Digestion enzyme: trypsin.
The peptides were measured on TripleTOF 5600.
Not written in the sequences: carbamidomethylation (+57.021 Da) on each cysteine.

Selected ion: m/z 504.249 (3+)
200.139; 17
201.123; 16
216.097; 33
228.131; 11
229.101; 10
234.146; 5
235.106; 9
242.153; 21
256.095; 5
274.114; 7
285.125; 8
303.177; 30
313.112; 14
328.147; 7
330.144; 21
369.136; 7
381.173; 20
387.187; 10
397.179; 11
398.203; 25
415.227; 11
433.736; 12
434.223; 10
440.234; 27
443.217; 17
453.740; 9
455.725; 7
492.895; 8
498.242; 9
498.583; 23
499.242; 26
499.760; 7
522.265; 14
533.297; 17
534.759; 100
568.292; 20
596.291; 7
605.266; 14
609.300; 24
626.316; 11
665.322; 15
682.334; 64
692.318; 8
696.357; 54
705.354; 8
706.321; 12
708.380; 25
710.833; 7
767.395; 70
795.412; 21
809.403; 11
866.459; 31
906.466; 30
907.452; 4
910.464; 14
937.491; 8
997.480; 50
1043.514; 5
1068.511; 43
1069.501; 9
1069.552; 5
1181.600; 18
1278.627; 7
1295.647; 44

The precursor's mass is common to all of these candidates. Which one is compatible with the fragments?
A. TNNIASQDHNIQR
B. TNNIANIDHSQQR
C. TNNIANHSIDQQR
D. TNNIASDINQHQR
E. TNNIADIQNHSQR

D, sequence TNNIASDINQHQR.

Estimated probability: 99%
Ions assigned:
- 200.139: NI-CO internal
- 216.097: b2+
- 228.131: NI internal
- 303.177: y2+
- 313.112: b3-NH3+
- 330.144: b3+
- 387.187: IASD internal
- 415.227: a4+
- 440.234: y3+
- 443.217: b4+
- 455.725: y7++
- 498.242: precursor-H2O+++
- 499.242: y8++
- 534.759: y9++
- 568.292: y4+
- 682.334: y5+
- 705.354: y12++
- 795.412: y6+
- 997.480: y8+
- 1068.511: y9+
- 1181.600: y10+
- 1278.627: y11-NH3+
- 1295.647: y11+